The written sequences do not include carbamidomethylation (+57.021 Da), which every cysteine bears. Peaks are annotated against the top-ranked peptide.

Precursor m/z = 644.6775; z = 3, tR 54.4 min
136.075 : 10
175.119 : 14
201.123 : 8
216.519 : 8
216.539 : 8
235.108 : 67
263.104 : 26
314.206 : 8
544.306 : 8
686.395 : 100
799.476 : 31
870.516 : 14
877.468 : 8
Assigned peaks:
686.395 → y(6)
235.108 → a(2)
799.476 → y(7)
263.104 → b(2)
175.119 → y(1)
870.516 → y(8)
201.123 → VT internal
Sequence: DFVDKVTEQAIGQNVLR
Estimated confidence: 0.90
Chemical formula: C84H138N24O28; Monoisotopic mass: 1931.0112 Da; Precursor mass error: -0.3 ppm; Cleavages seen: 5 of 16; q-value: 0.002; Residues the ladder does not order: D1-F2, V3-Q9, G12-L16

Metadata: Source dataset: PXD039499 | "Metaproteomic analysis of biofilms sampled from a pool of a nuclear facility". Protein digestion was performed with trypsin. The mass spectrometer was Q Exactive HF.